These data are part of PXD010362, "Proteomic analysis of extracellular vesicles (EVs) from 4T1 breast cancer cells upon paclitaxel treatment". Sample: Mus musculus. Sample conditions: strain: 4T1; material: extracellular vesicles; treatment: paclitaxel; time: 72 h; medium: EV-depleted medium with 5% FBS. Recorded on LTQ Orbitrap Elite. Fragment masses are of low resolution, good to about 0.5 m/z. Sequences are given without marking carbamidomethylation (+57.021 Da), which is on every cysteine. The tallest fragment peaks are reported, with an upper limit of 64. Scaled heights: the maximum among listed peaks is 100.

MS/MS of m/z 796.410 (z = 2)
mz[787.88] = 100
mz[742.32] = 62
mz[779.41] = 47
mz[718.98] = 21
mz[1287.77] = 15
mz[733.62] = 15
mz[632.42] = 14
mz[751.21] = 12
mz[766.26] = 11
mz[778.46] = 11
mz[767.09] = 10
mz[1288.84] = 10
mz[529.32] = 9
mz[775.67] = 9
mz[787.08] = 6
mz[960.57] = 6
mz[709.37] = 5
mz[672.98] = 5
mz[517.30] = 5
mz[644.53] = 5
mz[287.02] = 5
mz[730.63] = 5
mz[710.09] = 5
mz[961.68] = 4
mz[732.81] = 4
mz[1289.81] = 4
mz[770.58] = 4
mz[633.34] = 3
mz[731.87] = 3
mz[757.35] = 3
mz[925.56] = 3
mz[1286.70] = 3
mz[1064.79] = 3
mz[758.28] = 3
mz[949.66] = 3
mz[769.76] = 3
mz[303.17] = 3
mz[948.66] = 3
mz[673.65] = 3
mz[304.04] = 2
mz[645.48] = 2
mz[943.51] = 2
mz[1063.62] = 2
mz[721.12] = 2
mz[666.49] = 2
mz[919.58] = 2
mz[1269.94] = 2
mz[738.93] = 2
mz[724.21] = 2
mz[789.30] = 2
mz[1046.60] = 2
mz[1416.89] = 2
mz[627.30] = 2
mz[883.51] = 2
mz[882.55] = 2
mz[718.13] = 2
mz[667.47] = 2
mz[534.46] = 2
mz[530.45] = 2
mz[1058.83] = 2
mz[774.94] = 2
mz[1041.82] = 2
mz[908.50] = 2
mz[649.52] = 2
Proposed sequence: RVFNDCRDIIQR
Match confidence: firm, 99%
Other candidates: none found
Share of listed intensity explained: 32% | Precursor neutral mass: 1590.805 Da
Peak annotations: {"y2": 303.17, "y4": 529.32, "y5": 644.53, "y7": 960.57, "b4": 517.30, "b5": 632.42, "b8": 1063.62, "y7-17": 943.51, "b8-17": 1046.60, "precursor-18^2": 787.88, "y4 13C": 530.45, "b5 13C": 633.34, "y5 13C": 645.48, "y7 13C": 961.68}